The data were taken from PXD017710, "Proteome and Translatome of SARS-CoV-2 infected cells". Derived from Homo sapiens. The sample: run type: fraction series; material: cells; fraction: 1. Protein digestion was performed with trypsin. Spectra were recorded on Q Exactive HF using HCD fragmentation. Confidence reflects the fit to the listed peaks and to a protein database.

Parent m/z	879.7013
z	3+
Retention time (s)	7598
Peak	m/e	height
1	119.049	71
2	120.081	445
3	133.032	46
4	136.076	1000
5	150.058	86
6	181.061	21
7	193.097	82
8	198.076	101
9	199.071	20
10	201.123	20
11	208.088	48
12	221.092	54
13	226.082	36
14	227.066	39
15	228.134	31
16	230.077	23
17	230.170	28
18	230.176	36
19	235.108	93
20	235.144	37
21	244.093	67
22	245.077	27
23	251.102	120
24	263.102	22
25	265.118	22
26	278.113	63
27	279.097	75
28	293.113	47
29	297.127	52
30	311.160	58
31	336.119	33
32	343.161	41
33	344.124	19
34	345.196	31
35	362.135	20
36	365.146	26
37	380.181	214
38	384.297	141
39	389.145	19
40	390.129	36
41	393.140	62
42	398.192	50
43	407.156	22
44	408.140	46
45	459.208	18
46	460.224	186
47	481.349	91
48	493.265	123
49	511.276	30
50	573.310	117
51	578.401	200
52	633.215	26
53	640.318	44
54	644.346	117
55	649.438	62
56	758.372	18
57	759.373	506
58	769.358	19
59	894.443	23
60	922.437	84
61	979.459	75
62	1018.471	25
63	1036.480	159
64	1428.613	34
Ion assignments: 150.058 [y1] | 297.127 [y2] | 345.196 [b1] | 460.224 [b2] | 573.310 [b3] | 644.346 [b4] | 759.373 [b5] | 922.437 [b6] | 979.459 [b7] | 1036.480 [b8] | 1428.613 [b12] | 1018.471 [b8-H2O] | 894.443 [a6] | 193.097 [int YG-CO] | 221.092 [int YG] | 227.066 [int ED-H2O] | 228.134 [int VQ] | 230.077 [int DGG] | 235.108 [int DF-CO] | 244.093 [int QD] | 245.077 [int ED] | 251.102 [int DY-CO] | 263.102 [int DF] | 265.118 [int YE-CO] | 278.113 [int YGG] | 279.097 [int DY] | 293.113 [int YE] | 336.119 [int DYG] | 343.161 [int VQD] | 390.129 [int DYE-H2O] | 393.140 [int DYGG] | 407.156 [int QDY] | 408.140 [int DYE] | 120.081 [imm F] | 136.076 [imm Y] | 230.170 [cleaved tag]
Top hit: [TMT6plex]-DDLADYGGYDGGYVQDYEDFM (99%)
Precursor error: +3.1 ppm
Explained intensity: 71%
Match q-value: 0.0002
Protein match: Eukaryotic translation initiation factor 3 subunit J (EIF3J, O75822)
Protein positions: 238-258
Precursor neutral mass: 2636.082 Da
Order not shown by the fragments: Y9-G12, Y13-D19